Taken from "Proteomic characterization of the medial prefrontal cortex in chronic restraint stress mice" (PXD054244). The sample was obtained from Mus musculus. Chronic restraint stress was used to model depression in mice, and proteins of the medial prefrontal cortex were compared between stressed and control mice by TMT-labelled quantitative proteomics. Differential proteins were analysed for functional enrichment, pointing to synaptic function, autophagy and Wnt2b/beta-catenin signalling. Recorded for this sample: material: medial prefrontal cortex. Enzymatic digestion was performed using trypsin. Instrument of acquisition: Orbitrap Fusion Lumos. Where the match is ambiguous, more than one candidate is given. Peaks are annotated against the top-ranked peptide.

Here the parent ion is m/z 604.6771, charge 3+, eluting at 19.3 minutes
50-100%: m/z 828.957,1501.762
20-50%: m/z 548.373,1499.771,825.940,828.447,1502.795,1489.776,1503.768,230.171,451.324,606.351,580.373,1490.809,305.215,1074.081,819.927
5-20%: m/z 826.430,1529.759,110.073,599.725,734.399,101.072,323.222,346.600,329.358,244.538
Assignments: y1 +K(+304.21) at 451.324, y2 +P at 548.373, b3 +(+304.21)-TAE at 606.351, b4 +Q at 734.399, Q immonium at 101.072, tag ion at 305.215
Candidate: (+304.21)-TAEQTSEGRPK(+304.21)
Confidence in the match: very likely
Molecular formula: C64[13C]14H132N18[15N]4O26
Calculated monoisotopic mass: 1811.0034 Da
Precursor mass error: +3.3 ppm
Explained intensity: 19%
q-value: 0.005
Protein match: Protein cordon-bleu (Cobl, Q5NBX1)
Location: 1205-1215
Measured neutral mass: 1811.009 Da